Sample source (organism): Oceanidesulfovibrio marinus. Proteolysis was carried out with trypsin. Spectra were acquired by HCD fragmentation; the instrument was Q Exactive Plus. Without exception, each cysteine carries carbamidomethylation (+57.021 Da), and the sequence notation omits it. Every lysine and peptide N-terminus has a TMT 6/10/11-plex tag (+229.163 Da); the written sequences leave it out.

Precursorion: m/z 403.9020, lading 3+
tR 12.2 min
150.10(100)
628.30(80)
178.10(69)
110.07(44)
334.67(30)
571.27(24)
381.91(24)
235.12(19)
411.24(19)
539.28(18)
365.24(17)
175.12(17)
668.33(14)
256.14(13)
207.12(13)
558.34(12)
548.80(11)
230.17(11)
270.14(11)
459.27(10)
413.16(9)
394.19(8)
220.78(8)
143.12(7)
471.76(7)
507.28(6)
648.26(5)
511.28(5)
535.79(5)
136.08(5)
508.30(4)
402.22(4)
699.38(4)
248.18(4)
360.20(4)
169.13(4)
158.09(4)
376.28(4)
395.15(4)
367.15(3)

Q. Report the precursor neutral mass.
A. 1208.684 Da, calculated as (m/z − 1.00728) × 3.

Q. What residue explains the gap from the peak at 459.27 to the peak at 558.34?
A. The observed gap, 99.07, agrees with the residue mass of valine (V), 99.07.

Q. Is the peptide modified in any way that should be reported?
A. Yes. To report: deamidation on N1.

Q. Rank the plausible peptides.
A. N[Deamidated]GHIVVANR (high)

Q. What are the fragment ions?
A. 110.07 -> H immonium, 158.09 -> y1-NH3, 175.12 -> y1, 230.17 -> tag ion, 270.14 -> b3++, 360.20 -> y3, 402.22 -> b2, 459.27 -> y4, 511.28 -> a3, 539.28 -> b3, 558.34 -> y5